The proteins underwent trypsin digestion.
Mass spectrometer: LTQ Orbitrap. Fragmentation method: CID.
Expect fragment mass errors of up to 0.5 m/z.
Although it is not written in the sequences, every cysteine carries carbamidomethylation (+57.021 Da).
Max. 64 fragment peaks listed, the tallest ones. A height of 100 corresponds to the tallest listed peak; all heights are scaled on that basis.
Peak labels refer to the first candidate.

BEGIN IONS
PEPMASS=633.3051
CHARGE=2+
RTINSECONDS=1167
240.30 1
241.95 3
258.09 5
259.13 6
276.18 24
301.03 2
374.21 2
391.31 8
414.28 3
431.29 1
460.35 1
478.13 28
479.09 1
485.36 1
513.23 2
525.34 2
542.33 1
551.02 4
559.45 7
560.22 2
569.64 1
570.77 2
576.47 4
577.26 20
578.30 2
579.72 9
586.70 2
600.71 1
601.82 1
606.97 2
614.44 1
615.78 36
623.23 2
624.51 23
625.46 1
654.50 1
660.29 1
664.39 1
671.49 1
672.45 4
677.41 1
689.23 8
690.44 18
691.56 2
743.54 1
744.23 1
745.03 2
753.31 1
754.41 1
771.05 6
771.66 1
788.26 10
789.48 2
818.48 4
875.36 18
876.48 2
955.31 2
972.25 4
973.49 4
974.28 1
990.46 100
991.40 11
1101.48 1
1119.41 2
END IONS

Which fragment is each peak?
  478.13 y4
  577.26 y5 +V
  690.44 y6 +I
  818.48 y7 +Q
  990.46 y9 +DG
  576.47 b5
  689.23 b6 +I
  788.26 b7 +V
  276.18 y2 or b2
  391.31 y3 or b3
  875.36 y8 or b8
  624.51 precursor-H2O++
  479.09 y4 isotope
  578.30 y5 isotope
  691.56 y6 isotope
  991.40 y9 isotope

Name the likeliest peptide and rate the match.
FQDGQIVSDEK [firm]

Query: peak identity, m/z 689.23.
m/z 689.23 is due to b6, that is, the first 6 residues (FQDGQI), charge 1+.

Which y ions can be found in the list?
y4, y5, y6, y7 and y9.

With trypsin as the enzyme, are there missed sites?
No, none.

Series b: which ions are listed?
b5, b6 and b7.